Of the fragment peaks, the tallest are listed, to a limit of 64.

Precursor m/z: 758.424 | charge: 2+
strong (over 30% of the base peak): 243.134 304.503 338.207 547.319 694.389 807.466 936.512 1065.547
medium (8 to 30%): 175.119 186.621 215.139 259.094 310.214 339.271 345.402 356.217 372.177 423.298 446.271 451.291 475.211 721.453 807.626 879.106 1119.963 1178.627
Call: [-17.0265]-QLILEEIFTSLAR - 0.99
Modifications: cyclisation to pyroglutamate on the N-terminus | Chemical formula: C70H114N16O21 | Cleavages seen: 8 of 12 | Protein match: Nipped-B-like protein (NIPBL, Q6KC79) | Residues: 1450-1462 | Species: Homo sapiens | Neutral mass: 1514.833 Da | Order not shown by the fragments: Q1-I3, S10-A12
Peaks accounted for: 175.12 y1 +R | 446.27 y4 +SLA | 547.32 y5 +T | 694.39 y6 +F | 807.47 y7 +I | 936.51 y8 +E | 1065.55 y9 +E | 1178.63 y10 +L | 338.21 b3 +[-17.0265]-QLI | 451.29 b4 +L | 310.21 a3 | 423.30 a4 | 215.14 internal LE-CO | 243.13 internal LE | 259.09 internal EE | 356.22 internal ILE | 372.18 internal LEE

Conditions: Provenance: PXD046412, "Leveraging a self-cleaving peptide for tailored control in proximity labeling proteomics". The biological source of the sample is Homo sapiens. Sample conditions: material: cells; extract: streptavidin pull-down of biotinylated proteins. Protease: trypsin. Analysis was carried out on Q Exactive HF. The software merged each recognised isotope cluster into one peak at charge 1.